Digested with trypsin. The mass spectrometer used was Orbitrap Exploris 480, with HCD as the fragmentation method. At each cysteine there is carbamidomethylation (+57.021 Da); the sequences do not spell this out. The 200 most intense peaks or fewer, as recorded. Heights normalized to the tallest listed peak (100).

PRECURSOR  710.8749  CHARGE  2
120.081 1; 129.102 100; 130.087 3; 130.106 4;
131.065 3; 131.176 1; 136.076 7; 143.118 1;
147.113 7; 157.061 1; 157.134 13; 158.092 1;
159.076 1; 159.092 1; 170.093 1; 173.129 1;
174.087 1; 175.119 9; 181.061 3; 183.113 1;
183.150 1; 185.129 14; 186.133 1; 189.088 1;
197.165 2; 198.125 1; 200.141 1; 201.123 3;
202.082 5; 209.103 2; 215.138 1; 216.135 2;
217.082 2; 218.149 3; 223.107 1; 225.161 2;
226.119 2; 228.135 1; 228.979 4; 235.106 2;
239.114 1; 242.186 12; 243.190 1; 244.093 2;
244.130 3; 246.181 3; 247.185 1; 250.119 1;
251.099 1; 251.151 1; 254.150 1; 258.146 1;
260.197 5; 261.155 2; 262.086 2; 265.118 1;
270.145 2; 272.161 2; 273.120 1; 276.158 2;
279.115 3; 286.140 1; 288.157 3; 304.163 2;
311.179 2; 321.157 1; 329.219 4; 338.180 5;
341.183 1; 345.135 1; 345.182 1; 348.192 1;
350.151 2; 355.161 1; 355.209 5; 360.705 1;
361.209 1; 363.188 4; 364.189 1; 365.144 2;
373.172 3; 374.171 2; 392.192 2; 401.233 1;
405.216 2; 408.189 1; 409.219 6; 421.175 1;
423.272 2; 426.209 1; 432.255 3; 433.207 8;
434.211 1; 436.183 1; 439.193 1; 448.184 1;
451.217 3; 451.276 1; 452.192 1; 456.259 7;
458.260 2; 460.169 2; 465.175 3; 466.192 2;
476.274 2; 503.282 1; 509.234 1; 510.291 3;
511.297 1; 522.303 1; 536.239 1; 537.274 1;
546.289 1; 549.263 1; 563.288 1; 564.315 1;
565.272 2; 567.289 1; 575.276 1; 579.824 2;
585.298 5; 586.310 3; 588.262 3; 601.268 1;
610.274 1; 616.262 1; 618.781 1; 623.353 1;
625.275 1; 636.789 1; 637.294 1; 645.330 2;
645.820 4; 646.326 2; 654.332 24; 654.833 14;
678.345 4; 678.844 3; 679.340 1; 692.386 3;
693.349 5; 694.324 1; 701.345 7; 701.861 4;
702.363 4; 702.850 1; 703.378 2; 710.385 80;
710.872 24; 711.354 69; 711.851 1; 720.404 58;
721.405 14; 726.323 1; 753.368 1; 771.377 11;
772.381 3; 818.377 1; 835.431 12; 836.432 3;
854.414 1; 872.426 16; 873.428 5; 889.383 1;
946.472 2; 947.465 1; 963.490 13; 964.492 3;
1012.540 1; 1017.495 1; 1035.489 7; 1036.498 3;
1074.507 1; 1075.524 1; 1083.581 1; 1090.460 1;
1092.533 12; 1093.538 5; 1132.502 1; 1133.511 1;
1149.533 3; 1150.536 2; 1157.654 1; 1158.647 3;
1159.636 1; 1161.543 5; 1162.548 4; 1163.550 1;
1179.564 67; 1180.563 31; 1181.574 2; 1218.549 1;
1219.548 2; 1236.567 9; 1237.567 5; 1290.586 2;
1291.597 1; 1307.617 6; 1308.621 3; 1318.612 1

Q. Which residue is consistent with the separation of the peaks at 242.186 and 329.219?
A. A difference of 87.033 is observed; it matches serine (S), residue mass 87.032.

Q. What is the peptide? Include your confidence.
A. IKSEQDPTLAYR, confident

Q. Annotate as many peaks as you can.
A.
- y10+, 1179.564
- y6+, 720.404
- y10+ M+1, 1180.563
- y11++, 654.332
- prec++, 710.872
- y6+ M+1, 721.405
- y11++ M+1, 654.833
- internal LA, 185.129
- y8+, 963.490
- internal LA-CO, 157.134
- b2+, 242.186
- y9+, 1092.533
- y7+, 835.431
- y1+, 175.119
- imm(Y), 136.076
- b6+, 701.345
- y3+, 409.219
- y2+, 338.180
- y9+ M+1, 1093.538
- y10-H2O+, 1161.543
- b3+, 329.219
- y10-H2O+ M+1, 1162.548
- y11-NH3++, 645.820
- prec-NH3++, 702.363
- y7+ M+1, 836.432
- y8+ M+1, 964.492
- b2-NH3+, 225.161
- internal AY, 235.106
- y11-H2O++, 645.330
- internal SE, 217.082
- y11-NH3++ M+1, 646.326
- internal QD, 244.093
- b4+, 458.260
- y6-NH3+, 703.378
- internal SEQD, 460.169
- internal KS, 216.135
- y10+ M+2, 1181.574
- y3-NH3+, 392.192
- y5+, 623.353
- internal LAY, 348.192
- y2-NH3+, 321.157
- b9+, 1012.540
- b2+ M+1, 243.190
- y1-NH3+, 158.092
- y10-H2O+ M+2, 1163.550
- y4+, 522.303
- internal LA M+1, 186.133
- internal KS-H2O, 198.125
- internal TL, 215.138
- internal PTLAY, 546.289
- y6++, 360.705
- internal SE-CO, 189.088

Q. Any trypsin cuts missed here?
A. The chain stayed uncut after K2, which makes 1.

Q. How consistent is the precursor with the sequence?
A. With a calculated m/z of 710.8752, the error comes to -0.4 ppm.